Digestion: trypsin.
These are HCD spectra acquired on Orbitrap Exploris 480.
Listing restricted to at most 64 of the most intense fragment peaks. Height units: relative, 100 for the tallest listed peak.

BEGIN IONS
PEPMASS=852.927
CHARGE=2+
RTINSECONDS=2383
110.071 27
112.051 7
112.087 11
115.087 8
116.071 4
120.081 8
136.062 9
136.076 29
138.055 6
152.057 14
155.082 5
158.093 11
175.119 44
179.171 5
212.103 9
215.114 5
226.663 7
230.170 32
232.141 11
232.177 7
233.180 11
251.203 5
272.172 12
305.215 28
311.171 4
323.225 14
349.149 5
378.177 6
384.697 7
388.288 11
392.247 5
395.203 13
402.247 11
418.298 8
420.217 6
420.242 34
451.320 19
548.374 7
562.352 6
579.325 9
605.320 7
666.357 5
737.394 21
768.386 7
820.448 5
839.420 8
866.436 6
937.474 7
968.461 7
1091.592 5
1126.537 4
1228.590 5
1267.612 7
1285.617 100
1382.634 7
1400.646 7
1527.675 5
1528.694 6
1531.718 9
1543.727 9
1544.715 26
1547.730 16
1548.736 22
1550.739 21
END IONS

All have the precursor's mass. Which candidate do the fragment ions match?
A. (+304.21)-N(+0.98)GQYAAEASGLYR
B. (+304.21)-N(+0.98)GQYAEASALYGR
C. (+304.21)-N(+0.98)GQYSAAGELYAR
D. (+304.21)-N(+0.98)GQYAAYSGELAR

Best fit: B
b and y ions matched: 10 for A, 16 for B, 7 for C and 9 for D.

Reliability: very high, 99%
Explained peaks: y1 at 175.119; y2 at 232.141; y3 at 395.203; y5 at 579.325; y6 at 666.357; y7 at 737.394; y8 at 866.436; y9 at 937.474; y11 at 1228.590; y12 at 1285.617; b1 at 420.242; b3 at 605.320; b4 at 768.386; b5 at 839.420; b6 at 968.461; b8 at 1126.537; y1-NH3 at 158.093; y2-NH3 at 215.114; y3-NH3 at 378.177; y12-H2O at 1267.612; a1 at 392.247; int GQY at 349.149; immonium R-NH3 at 112.087; immonium Y at 136.076; intact tag at 305.215